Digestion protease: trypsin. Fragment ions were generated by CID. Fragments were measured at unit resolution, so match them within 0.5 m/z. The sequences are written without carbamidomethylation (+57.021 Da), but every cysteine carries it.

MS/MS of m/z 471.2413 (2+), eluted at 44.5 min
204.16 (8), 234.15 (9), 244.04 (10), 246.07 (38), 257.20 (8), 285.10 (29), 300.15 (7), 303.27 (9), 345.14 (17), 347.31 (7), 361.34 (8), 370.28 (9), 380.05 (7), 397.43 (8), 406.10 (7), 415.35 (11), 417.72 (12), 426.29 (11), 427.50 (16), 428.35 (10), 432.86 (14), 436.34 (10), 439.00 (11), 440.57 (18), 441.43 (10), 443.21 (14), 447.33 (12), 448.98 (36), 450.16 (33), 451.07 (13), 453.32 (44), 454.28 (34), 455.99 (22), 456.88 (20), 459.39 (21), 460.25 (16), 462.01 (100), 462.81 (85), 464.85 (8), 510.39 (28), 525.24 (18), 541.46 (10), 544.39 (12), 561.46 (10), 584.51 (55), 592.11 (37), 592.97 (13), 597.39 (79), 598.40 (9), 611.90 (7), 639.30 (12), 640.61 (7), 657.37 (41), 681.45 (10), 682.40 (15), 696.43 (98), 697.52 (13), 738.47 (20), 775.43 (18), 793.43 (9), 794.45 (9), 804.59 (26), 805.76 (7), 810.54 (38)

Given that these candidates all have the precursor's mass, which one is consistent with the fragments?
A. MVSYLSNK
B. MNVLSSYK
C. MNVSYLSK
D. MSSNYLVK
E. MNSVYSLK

Answer: C (MNVSYLSK). Matching the b and y ions to the spectrum gives 3 for A, 7 for B, 9 for C, 4 for D and 7 for E.

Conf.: 99%
Matched peaks: 462.01 [parent-H2O(2+)], 696.43 [y6], 597.39 [y5], 810.54 [y7], 246.07 [b2], 510.39 [y4], 345.14 [b3], 697.52 [y6 isotope], 234.15 [y2], 793.43 [y7-NH3], 598.40 [y5 isotope], 406.10 [y7(2+)], 347.31 [y3]